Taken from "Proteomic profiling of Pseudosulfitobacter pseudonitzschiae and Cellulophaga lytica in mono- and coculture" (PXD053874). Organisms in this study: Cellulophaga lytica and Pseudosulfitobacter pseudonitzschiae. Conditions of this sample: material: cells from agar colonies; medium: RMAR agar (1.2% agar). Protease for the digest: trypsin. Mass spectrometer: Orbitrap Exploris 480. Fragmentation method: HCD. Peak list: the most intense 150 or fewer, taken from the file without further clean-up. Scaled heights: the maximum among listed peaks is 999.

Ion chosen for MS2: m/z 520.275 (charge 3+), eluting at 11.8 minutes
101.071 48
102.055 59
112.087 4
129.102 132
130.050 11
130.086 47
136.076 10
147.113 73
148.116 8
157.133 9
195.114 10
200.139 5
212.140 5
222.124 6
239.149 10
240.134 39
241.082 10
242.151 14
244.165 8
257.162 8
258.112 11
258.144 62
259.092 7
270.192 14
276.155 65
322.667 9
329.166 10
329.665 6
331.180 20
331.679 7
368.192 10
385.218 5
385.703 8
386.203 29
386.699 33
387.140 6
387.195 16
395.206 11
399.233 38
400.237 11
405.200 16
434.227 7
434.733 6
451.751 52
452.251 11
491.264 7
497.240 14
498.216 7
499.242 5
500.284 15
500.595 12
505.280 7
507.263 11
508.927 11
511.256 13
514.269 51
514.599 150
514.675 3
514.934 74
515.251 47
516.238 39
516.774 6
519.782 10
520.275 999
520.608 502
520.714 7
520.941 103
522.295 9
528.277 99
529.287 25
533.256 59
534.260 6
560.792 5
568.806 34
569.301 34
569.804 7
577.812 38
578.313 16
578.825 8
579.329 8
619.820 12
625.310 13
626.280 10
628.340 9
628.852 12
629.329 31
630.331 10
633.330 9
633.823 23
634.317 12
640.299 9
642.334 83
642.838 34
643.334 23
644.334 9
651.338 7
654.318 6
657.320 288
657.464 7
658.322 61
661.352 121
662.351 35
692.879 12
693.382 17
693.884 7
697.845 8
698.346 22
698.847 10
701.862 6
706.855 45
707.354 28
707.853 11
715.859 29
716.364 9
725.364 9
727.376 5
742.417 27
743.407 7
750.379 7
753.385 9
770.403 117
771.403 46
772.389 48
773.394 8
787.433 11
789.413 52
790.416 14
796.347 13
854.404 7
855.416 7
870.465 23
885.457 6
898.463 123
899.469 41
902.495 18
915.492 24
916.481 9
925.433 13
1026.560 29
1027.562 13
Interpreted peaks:
m/z 101.071: imm. Q
m/z 102.055: imm. E
m/z 112.087: imm. R-NH3
m/z 129.102: y1-H2O
m/z 130.086: y1-NH3
m/z 147.113: y1
m/z 148.116: y1 iso1
m/z 241.082: int. EE-H2O
m/z 242.151: int. LQ
m/z 257.162: int. QK
m/z 258.144: y2-H2O
m/z 259.092: int. EE
m/z 270.192: b2
m/z 276.155: y2
m/z 322.667: y5-NH3^2
m/z 329.166: b5^2
m/z 329.665: b5^2 iso1
m/z 331.180: y5^2
m/z 331.679: y5^2 iso1
m/z 385.218: int. QKQ
m/z 385.703: b6^2
m/z 386.203: y6-H2O^2
m/z 386.699: y6-NH3^2
m/z 395.206: y6^2
m/z 399.233: b3
m/z 400.237: b3 iso1
m/z 405.200: y3
m/z 451.751: y7^2
m/z 452.251: y7^2 iso1
m/z 500.284: a4
m/z 507.263: y8-H2O^2
m/z 511.256: b4-NH3
m/z 514.269: precursor-H2O^3
m/z 514.599: precursor-NH3^3
m/z 514.934: precursor-NH3^3 iso1
m/z 515.251: y4-H2O
m/z 520.275: precursor^3
m/z 520.608: precursor^3 iso1
m/z 520.941: precursor^3 iso2
m/z 528.277: b4
m/z 533.256: y4
m/z 534.260: y4 iso1
m/z 568.806: b9-H2O^2
m/z 577.812: b9^2
m/z 578.313: b9^2 iso1
m/z 629.329: a5
m/z 630.331: a5 iso1
m/z 633.330: b10-H2O^2
m/z 633.823: b10-NH3^2
m/z 640.299: b5-NH3
m/z 642.334: b10^2
m/z 642.838: b10^2 iso1
m/z 643.334: b10^2 iso2
m/z 657.320: b5
m/z 658.322: b5 iso1
m/z 661.352: y5
m/z 662.351: y5 iso1
m/z 697.845: b11-H2O^2
m/z 698.346: b11-NH3^2
m/z 698.847: b11-NH3^2 iso1
m/z 701.862: y11^2
m/z 706.855: b11^2
m/z 707.354: b11^2 iso1
m/z 707.853: b11^2 iso2
m/z 753.385: b6-NH3
m/z 770.403: b6
m/z 771.403: b6 iso1
m/z 772.389: y6-NH3
m/z 773.394: y6-NH3 iso1
m/z 789.413: y6
m/z 790.416: y6 iso1
m/z 870.465: a7
m/z 898.463: b7
m/z 899.469: b7 iso1
m/z 902.495: y7
m/z 1026.560: b8
m/z 1027.562: b8 iso1
Putative peptide: RLEEELQKQEEK (0.99)
Mods: none
Matched intensity: 86%
Bond coverage: 11 of 11
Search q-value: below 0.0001
From protein: histidine kinase (Celly_1787, F0RBX6)
Order taken from the database: none